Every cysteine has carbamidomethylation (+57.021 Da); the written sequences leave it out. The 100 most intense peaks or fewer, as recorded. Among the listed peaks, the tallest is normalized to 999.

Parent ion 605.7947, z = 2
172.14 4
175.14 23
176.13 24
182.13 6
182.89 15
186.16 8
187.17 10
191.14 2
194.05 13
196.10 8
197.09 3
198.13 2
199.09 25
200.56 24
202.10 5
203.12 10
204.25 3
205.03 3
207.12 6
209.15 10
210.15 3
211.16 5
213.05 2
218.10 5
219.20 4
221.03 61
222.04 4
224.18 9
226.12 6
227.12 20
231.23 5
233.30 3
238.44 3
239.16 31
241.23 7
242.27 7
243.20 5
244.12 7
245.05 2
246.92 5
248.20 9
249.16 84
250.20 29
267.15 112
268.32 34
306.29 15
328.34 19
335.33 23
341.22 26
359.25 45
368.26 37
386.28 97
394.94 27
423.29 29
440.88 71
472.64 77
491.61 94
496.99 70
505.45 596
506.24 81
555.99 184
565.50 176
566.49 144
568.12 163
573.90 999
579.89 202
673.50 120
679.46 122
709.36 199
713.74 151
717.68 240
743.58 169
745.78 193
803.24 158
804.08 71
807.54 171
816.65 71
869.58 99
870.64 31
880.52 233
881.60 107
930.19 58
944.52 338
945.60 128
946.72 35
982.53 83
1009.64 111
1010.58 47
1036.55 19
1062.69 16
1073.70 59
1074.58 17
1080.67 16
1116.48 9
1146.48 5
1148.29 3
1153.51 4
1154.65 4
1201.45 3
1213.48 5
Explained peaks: 175.14 y1, 679.46 y5, 807.54 y6, 944.52 y7, 1073.70 y8, 267.15 b2, 249.16 b2-H2O, 386.28 b3-H2O, 239.16 a2, 945.60 y7 M+1, 1074.58 y8 M+1
Assignment: HEHQLM[Oxidation]LMR
Reliability: 80%
Next best: HEHQLMLM[Oxidation]R [10%]
Protein: Paraspeckle component 1 (Pspc1, Q8R326); Protein's organism: Mus musculus; Neutral mass: 1209.575 Da

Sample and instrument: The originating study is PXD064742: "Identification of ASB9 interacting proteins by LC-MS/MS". The sample was sourced from Mus musculus. The sample: material: testis lysate; treatment: immunoprecipitation with anti-ASB9 antibody; extract: ASB9 immunoprecipitate, in-gel digest. The protein sample was treated with trypsin for digestion. The data come from LTQ Orbitrap Velos. The fragment scans are low resolution (about ±0.5 m/z).